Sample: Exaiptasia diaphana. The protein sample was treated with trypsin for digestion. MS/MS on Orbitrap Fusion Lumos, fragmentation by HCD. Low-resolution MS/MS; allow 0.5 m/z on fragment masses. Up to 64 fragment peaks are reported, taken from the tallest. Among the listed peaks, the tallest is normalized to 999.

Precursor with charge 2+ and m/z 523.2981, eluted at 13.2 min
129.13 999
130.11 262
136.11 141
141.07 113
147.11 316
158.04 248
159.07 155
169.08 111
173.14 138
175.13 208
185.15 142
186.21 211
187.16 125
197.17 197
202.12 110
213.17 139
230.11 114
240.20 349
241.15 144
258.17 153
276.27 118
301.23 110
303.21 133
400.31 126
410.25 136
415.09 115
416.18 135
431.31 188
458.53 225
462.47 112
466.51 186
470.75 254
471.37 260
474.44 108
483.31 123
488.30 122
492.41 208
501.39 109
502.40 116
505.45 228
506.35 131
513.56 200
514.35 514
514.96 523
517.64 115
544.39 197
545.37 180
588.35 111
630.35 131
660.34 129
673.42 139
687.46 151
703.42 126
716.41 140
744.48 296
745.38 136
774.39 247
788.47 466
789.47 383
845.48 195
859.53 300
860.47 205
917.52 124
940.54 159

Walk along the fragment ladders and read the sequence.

The precursor's neutral mass is 1044.582 Da, given m/z 523.2981 and charge 2+.

y series from the C-terminal end, starting value H2O + H+ (19.018):
y1 147.11: +128.09 = K/Q
y2 276.27: +129.16 = E
y4 502.40: +226.13 = a gap that fits E + P, or L/I + L/I (order open)
y5 630.35: +127.95 = K/Q
y6 687.46: +57.11 = G
y7 788.47: +101.01 = T
The whole peptide (MH+) lies 257.12 above the last y ion, matching a gap that fits A + W, or C(+57.02) + P, or E + K/Q, or R + T (order open)

b series, read from the N-terminus, starting from a proton (1.007):
b2 258.17: +257.16 = a gap that fits A + W, or C(+57.02) + P, or E + K/Q, or R + T (order open)
b4 416.18: +158.01 = a gap that fits A + S, or G + T (order open)
b5 544.39: +128.21 = K/Q

The steps fix <257.16>TG(K/Q)<226.13>E(K/Q), where a mass stands for residues that they leave open.

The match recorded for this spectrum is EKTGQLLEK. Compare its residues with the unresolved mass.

The gap of 257.16 is EK, calculated 257.138.
The gap of 226.13 is LL, calculated 226.168.
Calculated mass 1044.582 Da; observed 1044.582 Da.

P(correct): 0.95
Assigned peaks: 129.13 is y1-H2O, 147.11 is y1, 230.11 is a2, 240.20 is b2-H2O, 258.17 is b2, 276.27 is y2, 416.18 is b4, 502.40 is y4, 514.35 is parent-H2O^2, 544.39 is b5, 630.35 is y5, 687.46 is y6, 788.47 is y7